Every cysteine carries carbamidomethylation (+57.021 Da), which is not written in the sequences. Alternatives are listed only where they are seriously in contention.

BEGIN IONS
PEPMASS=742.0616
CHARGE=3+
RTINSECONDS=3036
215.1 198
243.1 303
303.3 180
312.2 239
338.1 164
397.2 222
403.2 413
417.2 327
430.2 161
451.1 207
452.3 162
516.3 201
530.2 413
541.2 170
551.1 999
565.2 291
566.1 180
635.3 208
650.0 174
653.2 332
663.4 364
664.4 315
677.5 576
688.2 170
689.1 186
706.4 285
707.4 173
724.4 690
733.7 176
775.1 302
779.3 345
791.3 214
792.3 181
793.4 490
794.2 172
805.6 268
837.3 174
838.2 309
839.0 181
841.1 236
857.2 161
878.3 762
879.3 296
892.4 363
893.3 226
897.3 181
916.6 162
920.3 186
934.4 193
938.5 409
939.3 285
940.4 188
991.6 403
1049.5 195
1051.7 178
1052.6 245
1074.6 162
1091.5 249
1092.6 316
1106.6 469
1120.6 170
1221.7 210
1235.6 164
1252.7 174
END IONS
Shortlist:
  LGEHNIKVLEGNEQFINAAK [90%]
PTMs: none; Molecular formula: C98H158N28O31; Precursor error: -0.8 ppm; Bonds covered: 7 of 19; From protein: Trypsin-3 (PRSS3, P35030); Measured neutral mass: 2223.163 Da; Order taken from the database: L1-N5, I6-E10, G11-N12, N17-K20
Fragment matches: 403.2: y4+ | 516.3: y5+ | 663.4: y6+ | 791.3: y7+ | 920.3: y8+ | 1091.5: y10+ | 837.3: y15++ | 551.1: b5+ | 653.2: b12++

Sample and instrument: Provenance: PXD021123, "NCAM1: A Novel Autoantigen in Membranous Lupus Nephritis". The biological material was derived from Homo sapiens. Proteins were digested with trypsin. Source instrument: Orbitrap Fusion Lumos. Fragments were measured at unit resolution, so match them within 0.5 m/z.